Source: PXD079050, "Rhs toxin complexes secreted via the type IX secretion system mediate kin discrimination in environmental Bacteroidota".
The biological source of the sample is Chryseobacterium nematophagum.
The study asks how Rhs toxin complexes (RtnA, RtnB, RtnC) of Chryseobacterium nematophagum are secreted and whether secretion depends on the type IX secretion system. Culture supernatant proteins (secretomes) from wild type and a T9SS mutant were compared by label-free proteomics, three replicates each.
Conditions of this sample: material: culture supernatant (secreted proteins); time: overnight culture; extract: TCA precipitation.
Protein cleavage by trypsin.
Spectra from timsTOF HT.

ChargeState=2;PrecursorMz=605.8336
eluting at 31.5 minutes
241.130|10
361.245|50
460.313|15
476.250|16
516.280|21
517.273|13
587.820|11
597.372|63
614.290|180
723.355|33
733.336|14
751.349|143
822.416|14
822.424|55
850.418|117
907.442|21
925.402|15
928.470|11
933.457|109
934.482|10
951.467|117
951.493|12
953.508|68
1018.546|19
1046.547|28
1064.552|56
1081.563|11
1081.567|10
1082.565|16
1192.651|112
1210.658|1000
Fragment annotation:
y(3): 361.245
y(4): 460.313
y(5): 597.372
y(9): 953.508
b(6): 614.290
b(7): 751.349
b(8): 850.418
b(9): 951.467
b(10): 1064.552
b(2)-NH3: 241.130
b(7)-H2O: 733.336
b(9)-H2O: 933.457
b(10)-H2O: 1046.547
a(7): 723.355
a(8): 822.424
p: 1210.658
Sequence: TRPGSDHVTLK (prob. 99%)
PTMs: none; Calculated monoisotopic mass: 1209.6466 Da; Backbone bonds with an ion: 6 of 10; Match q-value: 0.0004; Precursor neutral mass: 1209.653 Da